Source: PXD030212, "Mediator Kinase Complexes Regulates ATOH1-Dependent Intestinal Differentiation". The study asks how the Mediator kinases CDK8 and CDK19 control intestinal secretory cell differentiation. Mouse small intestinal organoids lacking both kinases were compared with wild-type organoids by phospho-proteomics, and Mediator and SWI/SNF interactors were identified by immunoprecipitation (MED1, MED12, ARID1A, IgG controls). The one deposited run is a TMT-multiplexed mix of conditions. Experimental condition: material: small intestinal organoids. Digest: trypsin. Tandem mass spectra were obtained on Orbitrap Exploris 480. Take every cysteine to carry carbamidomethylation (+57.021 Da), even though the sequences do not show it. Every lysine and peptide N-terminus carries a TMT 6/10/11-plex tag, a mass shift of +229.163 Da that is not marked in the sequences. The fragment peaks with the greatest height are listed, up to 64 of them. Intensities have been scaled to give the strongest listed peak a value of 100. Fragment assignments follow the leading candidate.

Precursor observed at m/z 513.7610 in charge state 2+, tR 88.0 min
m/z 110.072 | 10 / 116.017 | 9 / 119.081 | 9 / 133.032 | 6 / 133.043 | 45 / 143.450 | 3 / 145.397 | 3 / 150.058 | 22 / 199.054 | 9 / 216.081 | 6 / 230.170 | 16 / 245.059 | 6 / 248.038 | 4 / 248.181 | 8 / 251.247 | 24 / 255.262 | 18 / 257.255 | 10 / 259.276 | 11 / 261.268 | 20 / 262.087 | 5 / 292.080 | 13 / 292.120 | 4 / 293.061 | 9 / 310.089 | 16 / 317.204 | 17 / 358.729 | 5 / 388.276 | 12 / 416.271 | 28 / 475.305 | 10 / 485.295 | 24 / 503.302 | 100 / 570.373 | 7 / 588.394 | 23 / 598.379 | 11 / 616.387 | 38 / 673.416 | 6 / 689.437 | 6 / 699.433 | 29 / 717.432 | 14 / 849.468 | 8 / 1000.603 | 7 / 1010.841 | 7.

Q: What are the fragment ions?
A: 150.058 y1 +M, 310.089 y2 +C, 317.204 b1 +S, 416.271 b2 +V, 503.302 b3 +S, 616.387 b4 +L, 717.432 b5 +T, 292.080 y2-H2O, 485.295 b3-H2O, 598.379 b4-H2O, 388.276 a2, 475.305 a3, 588.394 a4, 689.437 a5, 262.087 internal TC, 133.043 imm C(cam), 230.170 tag ion

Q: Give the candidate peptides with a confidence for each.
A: SVSLTCM (confident)

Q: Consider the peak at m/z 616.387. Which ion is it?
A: At m/z 616.387: b4, corresponding to the first 4 residues (SVSL), charge 1+.

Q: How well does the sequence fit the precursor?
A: m/z calculated: 513.7617. Resulting error: -1.4 ppm.

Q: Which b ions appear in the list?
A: b1, b2, b3, b4 and b5.